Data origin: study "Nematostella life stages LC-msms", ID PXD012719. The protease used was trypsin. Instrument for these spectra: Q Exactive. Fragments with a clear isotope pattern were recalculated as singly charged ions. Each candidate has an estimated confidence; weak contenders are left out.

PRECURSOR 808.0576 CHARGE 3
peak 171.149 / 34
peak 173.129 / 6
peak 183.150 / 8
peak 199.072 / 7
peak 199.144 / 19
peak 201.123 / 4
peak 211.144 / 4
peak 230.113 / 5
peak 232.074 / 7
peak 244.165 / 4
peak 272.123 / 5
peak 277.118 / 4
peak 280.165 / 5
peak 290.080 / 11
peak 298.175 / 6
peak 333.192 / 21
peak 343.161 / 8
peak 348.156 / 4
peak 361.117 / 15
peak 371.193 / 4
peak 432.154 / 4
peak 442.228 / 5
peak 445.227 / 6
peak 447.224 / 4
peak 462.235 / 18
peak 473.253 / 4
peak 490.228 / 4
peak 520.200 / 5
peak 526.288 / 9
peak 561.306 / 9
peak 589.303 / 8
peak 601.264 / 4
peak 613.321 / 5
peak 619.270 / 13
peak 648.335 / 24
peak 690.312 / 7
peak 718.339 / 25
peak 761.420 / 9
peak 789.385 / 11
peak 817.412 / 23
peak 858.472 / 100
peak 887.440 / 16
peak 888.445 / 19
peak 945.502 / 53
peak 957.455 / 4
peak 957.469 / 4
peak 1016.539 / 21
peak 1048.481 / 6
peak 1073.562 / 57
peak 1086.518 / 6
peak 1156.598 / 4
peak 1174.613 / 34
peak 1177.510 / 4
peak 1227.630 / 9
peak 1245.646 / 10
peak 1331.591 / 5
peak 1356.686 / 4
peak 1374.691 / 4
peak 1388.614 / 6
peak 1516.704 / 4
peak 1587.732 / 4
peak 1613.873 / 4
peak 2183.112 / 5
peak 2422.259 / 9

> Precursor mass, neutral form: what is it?
With 1.00728 as the proton mass, (m/z − 1.00728) × 3 = 2421.151 Da.

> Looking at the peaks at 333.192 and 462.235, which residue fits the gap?
Peak-to-peak difference 129.043; matches glutamate (E), residue mass 129.043.

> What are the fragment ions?
y2: 333.19
y3: 462.24
y4: 561.31
y5: 648.34
y6: 761.42
y7: 858.47
y8: 945.50
y8(2+): 473.25
y9: 1016.54
y10: 1073.56
y11: 1174.61
y12: 1245.65
y13: 1374.69
b2: 199.14
b4: 371.19
b5: 442.23
b6: 589.30
b7: 718.34
b8: 817.41
b9: 888.45
b10: 1048.48
b11: 1177.51
y11-H2O: 1156.60
y12-H2O: 1227.63
y13-H2O: 1356.69
y14-H2O: 1516.70
y15-H2O: 1587.73
b13-H2O: 1331.59
b14-H2O: 1388.61
a2: 171.15
internal LS-CO: 173.13
internal PL-CO: 183.15
internal LS: 201.12
internal PL: 211.14
internal ATG: 230.11
internal AC[Carbamidomethyl]: 232.07
internal VGD: 272.12
internal FE: 277.12
internal SPL-H2O: 280.17
internal C[Carbamidomethyl]E: 290.08
internal SPL: 298.18
internal VGDA: 343.16
internal AFE: 348.16
internal AC[Carbamidomethyl]E: 361.12
internal AC[Carbamidomethyl]EA: 432.15
internal AFEV: 447.22
internal PLSVE: 526.29

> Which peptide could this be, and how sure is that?
1) VVGDAFEVAC[Carbamidomethyl]EATGASPLSVEWK: 0.99

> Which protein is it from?
Uncharacterized protein (NEMVEDRAFT_v1g236748, A7RYG0), residues 311 to 333.